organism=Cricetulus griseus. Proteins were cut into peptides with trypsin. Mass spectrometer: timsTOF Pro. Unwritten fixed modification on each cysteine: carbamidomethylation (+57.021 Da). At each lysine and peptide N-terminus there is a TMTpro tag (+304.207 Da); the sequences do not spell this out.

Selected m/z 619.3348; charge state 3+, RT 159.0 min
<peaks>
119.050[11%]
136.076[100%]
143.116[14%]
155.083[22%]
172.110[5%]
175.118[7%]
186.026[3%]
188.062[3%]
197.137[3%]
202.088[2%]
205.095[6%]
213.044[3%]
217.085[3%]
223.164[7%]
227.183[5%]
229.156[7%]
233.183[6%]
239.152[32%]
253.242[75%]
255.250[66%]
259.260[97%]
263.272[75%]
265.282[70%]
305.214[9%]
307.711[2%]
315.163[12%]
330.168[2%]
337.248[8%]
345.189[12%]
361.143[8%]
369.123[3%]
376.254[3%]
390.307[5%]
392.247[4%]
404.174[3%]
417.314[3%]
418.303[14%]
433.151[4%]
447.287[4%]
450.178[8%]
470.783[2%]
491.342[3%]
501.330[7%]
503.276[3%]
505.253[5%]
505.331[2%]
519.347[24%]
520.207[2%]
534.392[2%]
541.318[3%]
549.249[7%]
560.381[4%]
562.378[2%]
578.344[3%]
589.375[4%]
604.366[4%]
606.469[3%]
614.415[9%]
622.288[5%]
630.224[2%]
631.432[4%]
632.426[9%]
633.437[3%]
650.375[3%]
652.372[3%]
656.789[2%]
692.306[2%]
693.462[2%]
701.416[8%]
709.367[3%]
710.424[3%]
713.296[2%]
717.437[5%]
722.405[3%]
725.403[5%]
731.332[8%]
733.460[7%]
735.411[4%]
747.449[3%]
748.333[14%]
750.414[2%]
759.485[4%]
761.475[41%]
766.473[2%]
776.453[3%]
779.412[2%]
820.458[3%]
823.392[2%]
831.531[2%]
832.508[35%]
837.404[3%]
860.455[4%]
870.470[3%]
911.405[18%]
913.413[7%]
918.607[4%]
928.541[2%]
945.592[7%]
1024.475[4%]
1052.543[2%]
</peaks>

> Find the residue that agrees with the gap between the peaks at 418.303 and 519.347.
The residue mass of threonine (T) is 101.048, which matches the gap of 101.044.

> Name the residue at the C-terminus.
It is arginine (R).

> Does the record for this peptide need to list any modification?
No, none.

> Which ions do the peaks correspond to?
y1 = 175.118; y3 = 450.178; y4 = 549.249; y6 = 748.333; y7 = 911.405; y8 = 1024.475; b1 = 418.303; b2 = 519.347; b3 = 632.426; b4 = 761.475; b5 = 832.508; b6 = 945.592; y3-17 = 433.151; b2-18 = 501.330; b3-18 = 614.415; a1 = 390.307; a2 = 491.342; immonium Y = 136.076; cleaved tag = 305.214

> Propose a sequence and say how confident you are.
LTLEALYQAVCDR
Confidence in the match: 99%

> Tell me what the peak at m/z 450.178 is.
The peak at m/z 450.178 is the ion y3, which here means the last 3 residues (CDR), charge 1+.